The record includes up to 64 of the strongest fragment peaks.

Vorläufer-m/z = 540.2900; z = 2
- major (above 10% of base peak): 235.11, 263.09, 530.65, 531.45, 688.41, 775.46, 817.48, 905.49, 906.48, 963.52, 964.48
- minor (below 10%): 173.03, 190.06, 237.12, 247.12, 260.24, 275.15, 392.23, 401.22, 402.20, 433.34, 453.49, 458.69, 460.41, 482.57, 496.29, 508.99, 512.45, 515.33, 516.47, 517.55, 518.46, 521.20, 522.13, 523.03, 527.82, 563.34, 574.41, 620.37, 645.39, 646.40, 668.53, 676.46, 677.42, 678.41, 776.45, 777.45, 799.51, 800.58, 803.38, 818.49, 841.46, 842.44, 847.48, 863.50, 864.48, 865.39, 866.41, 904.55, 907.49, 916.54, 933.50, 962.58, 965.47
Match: YVENNSIIK, probability 99%
Calculated monoisotopic mass: 1078.5659 Da
Intensity explained: 50%
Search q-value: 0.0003
Protein: tRNA modification GTPase MnmE (mnmE, Q181S7)
Protein positions: 351-359
Protein's organism: Clostridioides difficile
Neutral mass: 1078.565 Da
Order not shown by the fragments: S6-I7
Ions assigned: 235.11 -> a2, 260.24 -> y2, 263.09 -> b2, 392.23 -> b3, 460.41 -> y4, 531.45 -> p-H2O++, 574.41 -> y5, 688.41 -> y6, 799.51 -> y7-H2O, 803.38 -> b7-NH3, 817.48 -> y7, 818.49 -> y7 isotope, 905.49 -> a8, 916.54 -> y8, 933.50 -> b8

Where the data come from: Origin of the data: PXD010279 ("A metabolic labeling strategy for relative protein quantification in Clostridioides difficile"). This sample is of Clostridioides difficile 630 origin. The study establishes 15N metabolic labeling for relative protein quantification in Clostridioides difficile 630Δerm. Cytosolic proteomes of cells grown in complex medium (BHI) and two minimal media (CDMM, CDCM), harvested in late exponential and early stationary phase in biological triplicates, were spiked with a 15N-labelled heavy standard and compared with label-free quantification (NSAF, LFQ). Conditions of this sample: strain: 630Δerm; material: cells; extract: cytosolic protein fraction; medium: brain heart infusion (BHI) complex medium; time: late exponential phase; internal standard: 15N-labelled cells grown on 15N-CDCM. The peptides come from proteins digested with trypsin. Fragmentation: CID; instrument: LTQ Orbitrap Velos. Fragment tolerance: 0.5 m/z.